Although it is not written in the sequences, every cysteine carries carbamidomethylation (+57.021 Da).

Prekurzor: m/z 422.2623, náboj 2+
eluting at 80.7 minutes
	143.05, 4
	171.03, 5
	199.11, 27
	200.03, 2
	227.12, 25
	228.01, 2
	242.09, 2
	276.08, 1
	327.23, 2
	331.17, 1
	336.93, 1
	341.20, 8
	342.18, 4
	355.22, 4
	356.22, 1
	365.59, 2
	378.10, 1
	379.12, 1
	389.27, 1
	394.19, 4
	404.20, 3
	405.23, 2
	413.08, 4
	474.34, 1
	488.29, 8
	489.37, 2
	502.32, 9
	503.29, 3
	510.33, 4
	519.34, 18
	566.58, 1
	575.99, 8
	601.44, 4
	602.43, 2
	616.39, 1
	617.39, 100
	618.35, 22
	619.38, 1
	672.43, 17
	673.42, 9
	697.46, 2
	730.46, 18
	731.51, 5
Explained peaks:
a2+ 199.11
b2+ 227.12
b3+ 342.18
y3+ 389.27
y4+ 502.32
y4+ M+1 503.29
y5+ 617.39
y5+ M+1 618.35
b6+ 697.46
y6+ 730.46
y6+ M+1 731.51
ID: ILDLLEK
Reliability: 99%
Next best: none close
Modified residues: none
Theoretical neutral mass: 842.5113 Da
Precursor error: -1.5 ppm
Matched intensity: 63%
Backbone bonds with an ion: 5 of 6
Protein match: DNA-binding MarR family transcriptional regulator (HNR31_000148, A0A7W0BWH2)
Position in protein: 69-75
Observed mass: 842.510 Da
Order not fixed by the main ion series: L5-E6

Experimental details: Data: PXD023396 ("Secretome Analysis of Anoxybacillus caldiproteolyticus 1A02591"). The sample is from Thermaerobacillus caldiproteolyticus. Sample details: strain: 1A02591; material: culture supernatant (secretome); medium: casein medium (0.3% casein, 0.2% yeast extract, artificial seawater, pH 7.5); time: 12 h growth at 55°C; extract: TCA/acetone precipitated proteins, trypsin digest; genome: JAEILW000000000. The digest was prepared with trypsin. Tandem mass spectra were obtained on LTQ Orbitrap Elite by means of CID fragmentation. Low-resolution MS/MS; allow 0.5 m/z on fragment masses.